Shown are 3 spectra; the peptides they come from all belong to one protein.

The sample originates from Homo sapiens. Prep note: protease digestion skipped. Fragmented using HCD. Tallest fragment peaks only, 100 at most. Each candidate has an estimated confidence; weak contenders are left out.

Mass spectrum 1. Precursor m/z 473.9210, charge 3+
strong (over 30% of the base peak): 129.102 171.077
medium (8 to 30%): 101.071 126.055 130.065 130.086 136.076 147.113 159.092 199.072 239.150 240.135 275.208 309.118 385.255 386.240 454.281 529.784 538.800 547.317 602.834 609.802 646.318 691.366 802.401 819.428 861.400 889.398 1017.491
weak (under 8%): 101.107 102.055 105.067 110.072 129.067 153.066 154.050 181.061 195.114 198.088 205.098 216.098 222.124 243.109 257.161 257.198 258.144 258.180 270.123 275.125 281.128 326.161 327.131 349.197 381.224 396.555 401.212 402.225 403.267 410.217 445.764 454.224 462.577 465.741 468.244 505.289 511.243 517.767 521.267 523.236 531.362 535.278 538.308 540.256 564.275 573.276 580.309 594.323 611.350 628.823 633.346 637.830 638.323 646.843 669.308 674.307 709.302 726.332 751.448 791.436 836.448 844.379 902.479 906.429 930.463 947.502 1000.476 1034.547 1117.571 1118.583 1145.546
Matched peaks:
- 147.113: y1 +K
- 275.208: y2 +K
- 403.267: y3 +Q
- 531.362: y4 +K
- 751.448: y6 +GY
- 454.281: y7++ +R
- 547.317: y8++ +W
- 611.350: y9++ +Q
- 199.072: b2 +(pyro)-QS
- 327.131: b3 +Q
- 669.308: b5 +WR
- 726.332: b6 +G
- 889.398: b7 +Y
- 1017.491: b8 +K
- 1145.546: b9 +Q
- 573.276: b9++
- 129.102: y1-H2O
- 130.086: y1-NH3
- 257.198: y2-H2O
- 258.180: y2-NH3
- 385.255: y3-H2O
- 386.240: y3-NH3
- 445.764: y7-NH3++
- 538.800: y8-NH3++
- 602.834: y9-NH3++
- 181.061: b2-H2O
- 309.118: b3-H2O
- 709.302: b6-NH3
- 564.275: b9-H2O++
- 171.077: a2
- 861.400: a7
- 468.244: prec-NH3+++
- 505.289: RGYK internal
- 101.071: Imm-Q
- 101.107: Imm-K
- 136.076: Imm-Y
- 159.092: Imm-W
ID: (pyro)-QSQWRGYKQKK (prob. 0.99)

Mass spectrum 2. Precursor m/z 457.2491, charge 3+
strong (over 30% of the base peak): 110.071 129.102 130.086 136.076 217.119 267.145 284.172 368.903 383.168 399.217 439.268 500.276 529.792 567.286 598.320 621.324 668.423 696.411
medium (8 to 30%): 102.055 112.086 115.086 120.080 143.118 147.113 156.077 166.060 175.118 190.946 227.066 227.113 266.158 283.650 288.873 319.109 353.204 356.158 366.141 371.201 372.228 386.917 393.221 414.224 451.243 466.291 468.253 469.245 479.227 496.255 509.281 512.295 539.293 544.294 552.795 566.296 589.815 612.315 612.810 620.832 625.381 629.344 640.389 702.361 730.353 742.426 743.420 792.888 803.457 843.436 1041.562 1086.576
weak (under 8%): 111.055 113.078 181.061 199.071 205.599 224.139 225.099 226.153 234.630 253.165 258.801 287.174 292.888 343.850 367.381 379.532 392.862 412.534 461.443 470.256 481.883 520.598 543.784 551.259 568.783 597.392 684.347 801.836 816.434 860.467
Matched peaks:
- 147.113: y1 +K
- 284.172: y2 +H
- 371.201: y3 +S
- 640.389: y5 +LR
- 803.457: y6 +Y
- 227.066: b2 +(pyro)-QD
- 383.168: b3 +R
- 496.255: b4 +L
- 567.286: b5 +A
- 730.353: b6 +Y
- 843.436: b7 +L
- 500.276: b8++ +R
- 1086.576: b9 +S
- 543.784: b9++
- 612.315: b10++ +H
- 129.102: y1-H2O
- 130.086: y1-NH3
- 267.145: y2-NH3
- 393.221: y6-H2O++
- 366.141: b3-NH3
- 479.227: b4-NH3
- 199.071: a2
- 468.253: a4
- 539.293: a5
- 702.361: a6
- 451.243: prec-H2O+++
- 110.071: Imm-H
- 112.086: Imm-R-NH3
- 136.076: Imm-Y
ID: (pyro)-QDRLAYLRSHK (prob. 0.99)

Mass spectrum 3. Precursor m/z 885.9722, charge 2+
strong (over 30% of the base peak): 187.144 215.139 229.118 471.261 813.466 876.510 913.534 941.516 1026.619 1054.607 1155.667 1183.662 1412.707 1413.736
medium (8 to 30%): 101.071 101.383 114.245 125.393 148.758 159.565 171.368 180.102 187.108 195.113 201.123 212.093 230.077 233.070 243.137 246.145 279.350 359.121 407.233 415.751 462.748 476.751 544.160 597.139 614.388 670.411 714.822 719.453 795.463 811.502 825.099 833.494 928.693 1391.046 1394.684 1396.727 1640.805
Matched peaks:
- 246.145: y2 +NL
- 215.139: b2 +TL
- 813.466: b7
- 407.233: b7++
- 941.516: b8 +Q
- 471.261: b8++
- 1054.607: b9 +L
- 1183.662: b10 +E
- 1412.707: b12 +ND
- 229.118: y2-NH3
- 462.748: b8-NH3++
- 1394.684: b12-H2O
- 187.144: a2
- 230.077: ND internal
- 243.137: LE internal
- 359.121: END internal
- 101.071: Imm-Q
ID: TLIRSNQQLENDLNL (prob. 0.99)

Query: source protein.
Ras GTPase-activating-like protein IQGAP1 (IQGAP1, P46940).